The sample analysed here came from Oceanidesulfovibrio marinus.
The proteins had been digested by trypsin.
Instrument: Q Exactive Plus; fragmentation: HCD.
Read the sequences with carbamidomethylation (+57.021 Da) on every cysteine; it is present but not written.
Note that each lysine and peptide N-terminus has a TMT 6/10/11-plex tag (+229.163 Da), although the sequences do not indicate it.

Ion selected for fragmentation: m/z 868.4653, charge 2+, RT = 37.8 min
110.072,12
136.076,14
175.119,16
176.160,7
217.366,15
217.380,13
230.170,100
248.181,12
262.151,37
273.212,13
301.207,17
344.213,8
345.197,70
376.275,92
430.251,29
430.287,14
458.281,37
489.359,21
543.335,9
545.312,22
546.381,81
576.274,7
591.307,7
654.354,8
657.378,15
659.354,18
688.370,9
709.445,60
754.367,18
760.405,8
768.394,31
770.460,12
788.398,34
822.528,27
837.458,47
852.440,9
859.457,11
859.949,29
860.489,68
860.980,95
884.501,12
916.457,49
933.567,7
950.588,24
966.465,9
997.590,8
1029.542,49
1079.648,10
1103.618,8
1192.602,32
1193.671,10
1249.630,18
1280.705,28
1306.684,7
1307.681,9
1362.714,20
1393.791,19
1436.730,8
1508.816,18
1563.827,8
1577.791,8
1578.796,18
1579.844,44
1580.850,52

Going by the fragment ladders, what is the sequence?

Precursor record: m/z 868.4653 | charge 2+ | neutral mass 1734.916 Da.

Here is the y series, read from the C-terminus and starting from water plus a proton (19.018):
y1 175.119: +156.101 = R
y2 262.151: +87.032 = S
y? 576.274: +314.123 = a gap that fits Q + W (order open)
y? 966.465: +390.191 = a gap that this step does not resolve
y? 1306.684: +340.219 = a gap that this step does not resolve
Delta (MH+ - last y): 429.24 = a gap that fits A + E, after taking off the terminal +229.16 (order open)

b-ion series, N-terminus onward, starting at 1.007 (a proton):
b1 301.207: +300.200 = A with the terminal +229.16
b2 430.251: +129.044 = E
b3 543.335: +113.084 = L/I
b4 657.378: +114.043 = N
b5 770.460: +113.082 = L/I
b6 884.501: +114.041 = N
b7 997.590: +113.089 = L/I

Between the cleavages of b 997.590 and y 576.274, by the precursor mass: 163.07 = Y

Result: AELNLNLY[gap 314.123]SR, incomplete where a mass is shown. Leu and Ile weigh the same, so both are written L.

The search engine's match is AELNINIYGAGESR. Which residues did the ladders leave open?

The gap of 314.123 is GAGE, calculated 314.123.
The peptide's calculated mass is 1734.910 Da.

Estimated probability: 0.99
Matched peaks:
175.119	y1 +R
262.151	y2 +S
576.274	y6
966.465	y9 +NIY
1306.684	y12 +LNI
301.207	b1 +A
430.251	b2 +E
543.335	b3 +L
657.378	b4 +N
770.460	b5 +I
884.501	b6 +N
997.590	b7 +I
273.212	a1
859.457	precursor-H2O++
859.949	precursor-NH3++
136.076	imm Y
230.170	intact tag
1307.681	y12 M+1